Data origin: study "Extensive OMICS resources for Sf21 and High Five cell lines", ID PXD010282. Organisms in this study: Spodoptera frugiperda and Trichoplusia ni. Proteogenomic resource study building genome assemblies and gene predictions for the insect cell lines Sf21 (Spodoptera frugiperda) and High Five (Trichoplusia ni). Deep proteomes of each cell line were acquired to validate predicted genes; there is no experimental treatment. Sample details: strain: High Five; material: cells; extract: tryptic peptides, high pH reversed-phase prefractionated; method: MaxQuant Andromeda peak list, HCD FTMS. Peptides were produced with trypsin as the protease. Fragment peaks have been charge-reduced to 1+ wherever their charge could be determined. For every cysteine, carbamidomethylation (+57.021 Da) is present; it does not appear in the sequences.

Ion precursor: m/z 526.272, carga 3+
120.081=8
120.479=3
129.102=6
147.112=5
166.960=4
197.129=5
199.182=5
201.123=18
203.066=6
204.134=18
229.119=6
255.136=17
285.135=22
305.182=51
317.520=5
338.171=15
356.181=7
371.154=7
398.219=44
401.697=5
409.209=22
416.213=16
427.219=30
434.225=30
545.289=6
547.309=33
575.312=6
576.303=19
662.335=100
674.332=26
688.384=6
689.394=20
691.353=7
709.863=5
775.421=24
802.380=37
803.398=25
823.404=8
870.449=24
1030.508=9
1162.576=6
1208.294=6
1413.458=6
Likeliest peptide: LFHFEQLDLETGK
Match confidence: 99%
Mods: none
From protein: Deoxynucleotidyltransferase terminal-interacting protein 2 (LOC113494537, A0A7E5VK73)
Taxon: Trichoplusia ni
Precursor neutral mass: 1575.794 Da
Residues whose order the peaks leave open: L1-H3
Matched peaks:
| m/z | ion |
|---|---|
| 147.112 | y1 |
| 204.134 | y2 |
| 305.182 | y3 |
| 434.225 | y4 |
| 547.309 | y5 |
| 662.335 | y6 |
| 775.421 | y7 |
| 398.219 | b3 |
| 545.289 | b4 |
| 674.332 | b5 |
| 401.697 | b6(2+) |
| 1030.508 | b8 |
| 129.102 | y1-H2O |
| 416.213 | y4-H2O |
| 201.123 | internal LD-CO |
| 229.119 | internal LD |
| 285.135 | internal FH |
| 120.081 | immonium F |